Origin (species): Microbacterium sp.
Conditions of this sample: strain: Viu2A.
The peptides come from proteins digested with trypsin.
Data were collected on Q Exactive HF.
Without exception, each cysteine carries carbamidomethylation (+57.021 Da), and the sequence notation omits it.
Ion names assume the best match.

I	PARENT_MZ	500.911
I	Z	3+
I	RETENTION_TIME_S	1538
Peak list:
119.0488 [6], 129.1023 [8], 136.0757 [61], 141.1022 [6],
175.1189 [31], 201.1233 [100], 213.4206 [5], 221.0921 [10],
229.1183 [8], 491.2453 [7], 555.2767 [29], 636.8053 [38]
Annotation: 136.0757: Y immonium; 175.1189: y1; 201.1233: a2; 221.0921: internal YG; 229.1183: b2; 491.2453: y8^2; 555.2767: y10^2; 636.8053: y11^2
Suggested sequence: DLYGAPEASERHR
How sure: strong, 90%
Chemical formula: C63H97N21O22
Calculated mass: 1499.7117 Da
Explained intensity: 92%
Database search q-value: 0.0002
Protein match: CTP synthase (NMQ05_06785, A0ACD4B9K5)
Residues the ladder does not order: D1-L2, G4-A5, P6-H12